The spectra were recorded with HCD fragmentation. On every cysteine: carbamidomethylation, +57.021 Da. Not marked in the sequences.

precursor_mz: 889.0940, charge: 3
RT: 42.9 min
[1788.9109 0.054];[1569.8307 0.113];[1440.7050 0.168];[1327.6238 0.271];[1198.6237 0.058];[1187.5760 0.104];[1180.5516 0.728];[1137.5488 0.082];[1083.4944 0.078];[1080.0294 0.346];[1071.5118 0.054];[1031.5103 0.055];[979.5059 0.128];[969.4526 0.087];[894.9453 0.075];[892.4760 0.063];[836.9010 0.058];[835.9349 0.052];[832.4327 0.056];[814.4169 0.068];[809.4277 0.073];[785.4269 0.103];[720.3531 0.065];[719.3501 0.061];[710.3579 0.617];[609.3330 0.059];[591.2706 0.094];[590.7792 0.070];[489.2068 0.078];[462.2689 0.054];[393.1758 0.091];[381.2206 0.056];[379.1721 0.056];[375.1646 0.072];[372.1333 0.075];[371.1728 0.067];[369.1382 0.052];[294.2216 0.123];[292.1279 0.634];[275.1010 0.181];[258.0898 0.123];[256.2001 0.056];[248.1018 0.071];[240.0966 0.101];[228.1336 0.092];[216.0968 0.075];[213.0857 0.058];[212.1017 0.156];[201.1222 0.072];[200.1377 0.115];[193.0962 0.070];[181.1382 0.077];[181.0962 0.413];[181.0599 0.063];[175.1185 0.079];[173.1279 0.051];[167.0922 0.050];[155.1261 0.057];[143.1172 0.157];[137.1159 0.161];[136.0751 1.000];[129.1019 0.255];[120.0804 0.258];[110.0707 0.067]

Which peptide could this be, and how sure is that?
YQTNPCIGYKLFPNCVPSFGFR, probability 99%

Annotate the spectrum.
immonium F 120.0804
immonium Y 136.0751
y1 175.1185
int NP 212.1017
int TN 216.0968
int PC 258.0898
b2-NH3 275.1010
b2 292.1279
int PCI 371.1728
int NPC 372.1333
b3-H2O 375.1646
b3 393.1758
int IGYK 462.2689
b4-H2O 489.2068
y10^2+ 590.7792
y6 710.3579
int PCIGYK 719.3501
y7 809.4277
y15^2+ 894.9453
y8 969.4526
y17^2+ 1031.5103
y18-NH3^2+ 1071.5118
y18^2+ 1080.0294
y9 1083.4944
y10 1180.5516
y20^2+ 1187.5760
y11 1327.6238
y12 1440.7050